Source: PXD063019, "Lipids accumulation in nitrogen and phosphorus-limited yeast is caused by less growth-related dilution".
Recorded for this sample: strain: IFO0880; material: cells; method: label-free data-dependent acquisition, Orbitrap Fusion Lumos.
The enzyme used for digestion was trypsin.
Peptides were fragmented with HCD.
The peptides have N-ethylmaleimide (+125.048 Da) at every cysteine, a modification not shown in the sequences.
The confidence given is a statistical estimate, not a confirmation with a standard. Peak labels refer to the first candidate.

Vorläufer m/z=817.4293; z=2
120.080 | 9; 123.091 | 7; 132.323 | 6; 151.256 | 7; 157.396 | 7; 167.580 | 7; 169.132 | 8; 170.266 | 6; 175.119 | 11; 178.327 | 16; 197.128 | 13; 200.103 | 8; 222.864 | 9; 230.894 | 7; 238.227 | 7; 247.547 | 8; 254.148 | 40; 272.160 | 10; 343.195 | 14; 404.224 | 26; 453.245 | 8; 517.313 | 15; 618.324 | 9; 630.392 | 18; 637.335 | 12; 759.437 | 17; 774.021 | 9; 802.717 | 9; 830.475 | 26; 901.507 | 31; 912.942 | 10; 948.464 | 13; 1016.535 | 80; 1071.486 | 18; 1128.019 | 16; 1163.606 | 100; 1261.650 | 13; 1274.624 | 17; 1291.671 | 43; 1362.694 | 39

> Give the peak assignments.
175.12 -> y1 +R, 404.22 -> y3 +TQ, 517.31 -> y4 +I, 630.39 -> y5 +L, 759.44 -> y6 +E, 830.48 -> y7 +A, 901.51 -> y8 +A, 1016.54 -> y9 +D, 1163.61 -> y10 +F, 1291.67 -> y11 +Q, 1362.69 -> y12 +A, 272.16 -> b3 +ATV, 343.20 -> b4 +A, 618.32 -> b6 +QF, 1274.62 -> y11-17, 637.34 -> y11-18^2, 254.15 -> b3-18, 453.25 -> b5-18, 200.10 -> internal AQ, 120.08 -> imm F

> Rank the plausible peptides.
#1 ATVAQFDAAELITQR	very high, 99%

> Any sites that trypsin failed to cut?
No missed sites.

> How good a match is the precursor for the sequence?
Calculation gives m/z 817.4308, hence an error of -1.9 ppm.